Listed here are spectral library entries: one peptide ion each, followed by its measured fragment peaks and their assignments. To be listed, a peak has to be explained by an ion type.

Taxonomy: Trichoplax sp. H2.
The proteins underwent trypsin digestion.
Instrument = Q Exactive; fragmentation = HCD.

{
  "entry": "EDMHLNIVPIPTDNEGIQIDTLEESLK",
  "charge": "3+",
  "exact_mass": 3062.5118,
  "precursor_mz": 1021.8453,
  "productMz": [211.143, 228.133, 242.149, 244.092, 260.196, 296.123, 299.169, 301.114, 314.134, 347.228, 428.176, 476.275, 495.166, 513.173, 524.268, 525.257, 557.218, 579.305, 587.302, 598.261, 605.315, 608.249, 614.238, 626.258, 718.393, 722.290, 740.301, 819.444, 825.388, 835.377, 853.384, 888.413, 924.460, 934.463, 936.437, 942.468, 942.957, 951.467, 952.454, 1047.552, 1056.539, 1106.070, 1134.588, 1144.568, 1145.575, 1157.598, 1158.588, 1162.589, 1175.612, 1288.700, 1328.695, 1345.718, 1456.762, 1474.752, 1588.800, 1703.833, 1804.860, 1884.888, 1901.921],
  "int": [7, 2, 2, 5, 5, 5, 4, 4, 15, 15, 13, 10, 4, 9, 4, 7, 23, 8, 2, 5, 17, 4, 11, 15, 9, 6, 22, 17, 9, 8, 52, 4, 7, 55, 7, 8, 19, 47, 100, 40, 9, 3, 6, 5, 6, 7, 18, 48, 49, 8, 2, 39, 2, 5, 8, 3, 4, 3, 15],
  "ann": ["int(PI)", "int(LN)", "int(IQ)", "int(NE)", "y2", "int(PTD-H2O)", "int(GIQ)", "int(NEG)", "int(PTD)", "y3", "int(PTDN)", "y4", "b4-H2O", "b4", "int(PIPTD)", "b9²⁺", "int(PTDNE)", "y10-H2O²⁺", "y5-H2O", "a5", "y5", "b5-H2O", "int(PTDNEG)", "b5", "y6", "b6-H2O", "b6", "y7", "a7", "b7-H2O", "b7", "b16²⁺", "a8", "y8", "b17-NH3²⁺", "y17-H2O²⁺", "y17-NH3²⁺", "y17²⁺", "b8", "y9", "y19²⁺", "y20²⁺", "a10", "b10-H2O", "b10-H2O iso1", "y10-H2O", "y10-NH3", "b10", "y10", "y11", "y12-NH3", "y12", "y13-H2O", "y13", "y14", "y15", "y16", "y17-NH3", "y17"]
}
Reliability: 99%

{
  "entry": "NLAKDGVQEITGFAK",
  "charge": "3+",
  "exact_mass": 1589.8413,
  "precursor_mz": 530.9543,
  "productMz": [120.081, 129.102, 130.086, 147.113, 159.077, 183.112, 185.127, 187.144, 200.139, 201.123, 215.139, 218.150, 228.134, 306.146, 365.218, 422.239, 438.236, 523.290, 524.287, 582.293, 636.370, 637.841, 682.362, 765.413, 1164.579],
  "int": [25, 100, 14, 18, 3, 16, 3, 31, 83, 20, 5, 13, 18, 4, 6, 19, 5, 31, 7, 3, 19, 4, 13, 18, 7],
  "ann": ["immonium F", "y1-H2O", "y1-NH3", "y1", "int(TG)", "y3²⁺", "int(LA)", "int(IT-CO)", "a2", "y2-NH3", "int(IT)", "y2", "b2", "int(TGF)", "y3", "y4", "y8-H2O²⁺", "y5", "b5-H2O", "b6-NH3", "y6", "y12-H2O²⁺", "y13²⁺", "y7", "y11"]
}
Reliability: 99%